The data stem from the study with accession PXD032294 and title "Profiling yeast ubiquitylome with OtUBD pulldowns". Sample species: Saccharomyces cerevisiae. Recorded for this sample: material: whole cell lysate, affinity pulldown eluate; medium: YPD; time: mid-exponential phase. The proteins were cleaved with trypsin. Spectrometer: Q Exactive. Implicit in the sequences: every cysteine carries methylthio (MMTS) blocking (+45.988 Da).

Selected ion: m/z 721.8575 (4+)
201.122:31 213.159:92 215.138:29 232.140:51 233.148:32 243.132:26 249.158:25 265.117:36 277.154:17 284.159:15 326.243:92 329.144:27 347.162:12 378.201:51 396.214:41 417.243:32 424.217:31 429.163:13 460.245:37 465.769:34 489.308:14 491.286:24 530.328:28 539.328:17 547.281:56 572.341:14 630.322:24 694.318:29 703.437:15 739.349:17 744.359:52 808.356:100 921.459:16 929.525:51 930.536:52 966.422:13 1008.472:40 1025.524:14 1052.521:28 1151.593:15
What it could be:
- LSTSAPSENVNSHTPILQSLNM(+15.99)SLDGR, fairly confident
Molecular formula: C119H198N36O45S
Monoisotopic mass: 2883.4032 Da
Error: -0.8 ppm
Matched intensity: 33%
Bonds covered: 8 of 26
Protein's organism: Saccharomyces cerevisiae
Measured neutral mass: 2883.401 Da
Peak annotations: 201.122 b2, 232.140 y2, 284.159 b3-H2O, 347.162 y3, 460.245 b5, 547.281 y5, 630.322 y6-CH4SO, 694.318 y6, 744.359 y7-CH4SO, 808.356 y7, 1008.472 y9